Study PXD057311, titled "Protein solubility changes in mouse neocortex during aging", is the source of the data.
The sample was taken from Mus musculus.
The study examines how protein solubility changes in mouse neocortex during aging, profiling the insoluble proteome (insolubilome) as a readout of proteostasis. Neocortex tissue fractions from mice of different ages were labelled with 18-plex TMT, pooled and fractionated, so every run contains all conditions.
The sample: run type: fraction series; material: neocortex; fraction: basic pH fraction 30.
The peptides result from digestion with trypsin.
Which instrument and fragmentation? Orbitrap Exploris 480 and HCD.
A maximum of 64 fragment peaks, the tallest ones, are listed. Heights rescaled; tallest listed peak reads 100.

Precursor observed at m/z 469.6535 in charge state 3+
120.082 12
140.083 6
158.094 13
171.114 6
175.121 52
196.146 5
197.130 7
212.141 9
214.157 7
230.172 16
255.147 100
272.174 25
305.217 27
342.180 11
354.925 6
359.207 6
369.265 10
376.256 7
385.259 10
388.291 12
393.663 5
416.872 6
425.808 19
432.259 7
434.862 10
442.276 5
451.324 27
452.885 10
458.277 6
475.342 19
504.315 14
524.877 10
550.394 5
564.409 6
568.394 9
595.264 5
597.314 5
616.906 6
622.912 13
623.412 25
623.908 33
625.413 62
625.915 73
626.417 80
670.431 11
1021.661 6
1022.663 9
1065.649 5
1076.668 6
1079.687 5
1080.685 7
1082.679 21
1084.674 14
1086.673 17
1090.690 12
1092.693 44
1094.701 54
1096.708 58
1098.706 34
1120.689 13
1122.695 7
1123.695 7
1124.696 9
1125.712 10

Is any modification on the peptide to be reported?
Yes, the peptide has a TMTpro tag on the N-terminus and a TMTpro tag on K1.

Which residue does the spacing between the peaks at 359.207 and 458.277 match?
Gap of 99.070 observed, consistent with residue mass 99.068 for valine (V).

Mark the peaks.
y1 +R: 175.121
y2 +P: 272.174
y3 +S: 359.207
y4 +V: 458.277
y6 +LV: 670.431
b1++ +(tmtpro)-K(tmtpro): 369.265
b2++ +L: 425.808
b3++ +V: 475.342
b4++ +V: 524.877
b5++ +S: 568.394
y1-NH3: 158.094
y2-NH3: 255.147
y3-NH3: 342.180
intact tag: 305.217

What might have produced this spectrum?
(tmtpro)-K(tmtpro)LVVSPR 99%

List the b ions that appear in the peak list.
b1, b2, b3, b4 and b5.

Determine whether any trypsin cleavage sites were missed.
Yes, 1; the enzyme did not cut after K1.